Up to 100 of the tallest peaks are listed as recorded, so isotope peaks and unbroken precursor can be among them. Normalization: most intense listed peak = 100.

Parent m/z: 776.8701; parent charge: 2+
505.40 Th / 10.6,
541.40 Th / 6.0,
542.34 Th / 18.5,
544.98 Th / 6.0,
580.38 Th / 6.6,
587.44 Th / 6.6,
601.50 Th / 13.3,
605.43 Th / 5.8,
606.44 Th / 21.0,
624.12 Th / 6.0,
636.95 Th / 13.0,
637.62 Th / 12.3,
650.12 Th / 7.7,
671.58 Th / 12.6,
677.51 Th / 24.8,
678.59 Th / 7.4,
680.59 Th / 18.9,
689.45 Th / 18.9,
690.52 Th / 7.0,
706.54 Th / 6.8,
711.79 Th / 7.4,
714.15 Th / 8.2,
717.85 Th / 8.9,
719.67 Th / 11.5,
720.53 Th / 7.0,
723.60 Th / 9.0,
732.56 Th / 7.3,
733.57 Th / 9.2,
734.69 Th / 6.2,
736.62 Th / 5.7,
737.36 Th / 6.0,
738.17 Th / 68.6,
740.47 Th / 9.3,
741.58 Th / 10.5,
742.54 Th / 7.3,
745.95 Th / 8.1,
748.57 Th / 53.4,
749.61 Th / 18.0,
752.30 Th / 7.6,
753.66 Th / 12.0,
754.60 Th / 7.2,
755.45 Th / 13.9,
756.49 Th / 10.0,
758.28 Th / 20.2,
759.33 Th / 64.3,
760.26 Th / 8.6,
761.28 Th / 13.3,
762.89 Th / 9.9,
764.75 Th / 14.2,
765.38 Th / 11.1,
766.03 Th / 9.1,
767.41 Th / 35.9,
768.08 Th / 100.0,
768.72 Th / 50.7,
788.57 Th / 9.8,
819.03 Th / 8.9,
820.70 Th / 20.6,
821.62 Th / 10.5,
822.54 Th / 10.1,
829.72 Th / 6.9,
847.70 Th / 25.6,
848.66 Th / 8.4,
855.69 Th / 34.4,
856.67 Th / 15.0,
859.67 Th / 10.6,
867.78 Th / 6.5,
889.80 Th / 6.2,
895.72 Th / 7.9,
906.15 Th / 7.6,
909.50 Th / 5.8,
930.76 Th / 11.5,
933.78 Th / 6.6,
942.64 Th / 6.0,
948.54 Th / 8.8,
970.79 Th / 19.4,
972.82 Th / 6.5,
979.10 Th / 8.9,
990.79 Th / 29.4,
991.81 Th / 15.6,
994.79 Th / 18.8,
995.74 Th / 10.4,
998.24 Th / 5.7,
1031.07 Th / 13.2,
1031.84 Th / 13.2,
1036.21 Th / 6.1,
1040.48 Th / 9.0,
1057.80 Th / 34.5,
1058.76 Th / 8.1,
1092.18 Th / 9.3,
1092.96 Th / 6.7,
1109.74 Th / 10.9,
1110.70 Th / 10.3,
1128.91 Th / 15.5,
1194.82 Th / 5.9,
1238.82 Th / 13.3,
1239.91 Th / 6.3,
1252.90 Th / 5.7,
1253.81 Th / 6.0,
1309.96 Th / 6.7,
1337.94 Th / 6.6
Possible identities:
* QSVEDFVAATWDGK - confident, 99%
Modified residues: none; Chemical formula: C69H101N17O24; Calculated monoisotopic mass: 1551.7205 Da; Mass error: +3.3 ppm; Matched intensity: 27%; Cleavages seen: 9 of 13; Precursor neutral mass: 1551.726 Da; Order not fixed by the main ion series: Q1-S2, W11-K14
Peak annotations:
  768.08 p-H2O++
  748.57 y7
  847.70 y8
  677.51 y6
  606.44 y5
  689.45 b6-NH3
  994.79 y9
  542.34 b5-NH3
  749.61 y7 M+1
  1238.82 y11
  1109.74 y10
  505.40 y4
  995.74 y9 M+1
  848.66 y8 M+1
  690.52 b6-NH3 M+1
  706.54 b6
  1337.94 y12
  1239.91 y11 M+1
  541.40 b5-H2O

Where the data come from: Species sampled: Selaginella moellendorffii. Experimental condition: run type: fraction series; material: green tissue; extract: native protein extract, size exclusion chromatography; fraction: SEC fraction 12. Cleaved with trypsin. Analysis was carried out on Orbitrap Fusion Lumos. Fragment m/z values are accurate only to about 0.5.